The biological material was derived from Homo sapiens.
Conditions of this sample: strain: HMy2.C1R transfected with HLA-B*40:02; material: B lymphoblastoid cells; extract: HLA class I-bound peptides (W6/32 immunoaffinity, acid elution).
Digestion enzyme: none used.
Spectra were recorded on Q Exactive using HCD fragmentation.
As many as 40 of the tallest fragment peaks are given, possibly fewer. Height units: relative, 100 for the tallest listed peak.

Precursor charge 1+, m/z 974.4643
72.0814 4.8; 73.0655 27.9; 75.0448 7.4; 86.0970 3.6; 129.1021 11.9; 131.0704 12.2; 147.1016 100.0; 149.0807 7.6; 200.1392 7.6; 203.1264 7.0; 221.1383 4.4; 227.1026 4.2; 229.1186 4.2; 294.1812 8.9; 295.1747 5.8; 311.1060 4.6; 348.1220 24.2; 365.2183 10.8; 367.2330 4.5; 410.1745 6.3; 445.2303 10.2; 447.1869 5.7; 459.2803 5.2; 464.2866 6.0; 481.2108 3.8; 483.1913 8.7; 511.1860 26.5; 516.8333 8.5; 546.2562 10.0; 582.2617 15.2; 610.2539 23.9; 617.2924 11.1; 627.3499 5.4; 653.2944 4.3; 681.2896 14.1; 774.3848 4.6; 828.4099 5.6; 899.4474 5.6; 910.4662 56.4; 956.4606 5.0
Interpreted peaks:
mz,ion
72.0814,Imm-V
294.1812,y2+
348.1220,b3+
365.2183,y3+
410.1745,int(M[+15.9949]YV)
447.1869,b4-CH4SO+
464.2866,y4+
481.2108,int(M[+15.9949]YVA)
483.1913,a4+
511.1860,b4+
546.2562,b5-CH4SO+
582.2617,a5+
610.2539,b5+
617.2924,b6-CH4SO+
627.3499,y5+
653.2944,a6+
681.2896,b6+
774.3848,y6+
910.4662,precursor-CH4SO+
956.4606,precursor-H2O+
Leading candidate: AEM[+15.9949]YVAKF
Match confidence: 99%
Lower-ranked matches: none
Precursor error: -0.9 ppm
Explained intensity: 51%
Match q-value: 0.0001
From protein: Elongation factor 2 (EEF2, P13639)
Position in protein: 229-236
Protein's organism: Homo sapiens
Precursor neutral mass: 973.457 Da